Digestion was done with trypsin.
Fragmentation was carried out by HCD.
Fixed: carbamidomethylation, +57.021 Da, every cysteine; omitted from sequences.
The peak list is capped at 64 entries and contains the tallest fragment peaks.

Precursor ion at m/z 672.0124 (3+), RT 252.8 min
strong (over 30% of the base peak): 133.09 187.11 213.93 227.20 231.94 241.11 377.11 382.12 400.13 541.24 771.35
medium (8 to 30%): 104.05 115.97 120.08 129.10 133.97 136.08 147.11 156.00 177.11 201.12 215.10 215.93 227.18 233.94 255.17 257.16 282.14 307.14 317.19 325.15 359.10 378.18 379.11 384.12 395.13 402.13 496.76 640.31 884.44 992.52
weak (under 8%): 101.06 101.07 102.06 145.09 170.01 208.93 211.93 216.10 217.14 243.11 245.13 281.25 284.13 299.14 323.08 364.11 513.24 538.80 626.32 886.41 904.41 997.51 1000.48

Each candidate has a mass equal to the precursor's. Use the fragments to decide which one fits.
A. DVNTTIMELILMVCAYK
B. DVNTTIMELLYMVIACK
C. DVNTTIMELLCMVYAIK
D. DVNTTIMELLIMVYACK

Final answer: D, DVNTTIMELLIMVYACK. Matched b and y ions: 8 for A, 7 for B, 5 for C and 10 for D.

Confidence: 99%
Assigned peaks:
- y1, 147.11
- y2, 307.14
- y3, 378.18
- y4, 541.24
- y5, 640.31
- y6, 771.35
- y7, 884.44
- y8, 997.51
- b2, 215.10
- b8, 904.41
- y1-H2O, 129.10
- b5-H2O, 513.24
- b6-H2O, 626.32
- b9-NH3, 1000.48
- a2, 187.11
- imm. E, 102.06
- imm. M, 104.05
- imm. Y, 136.08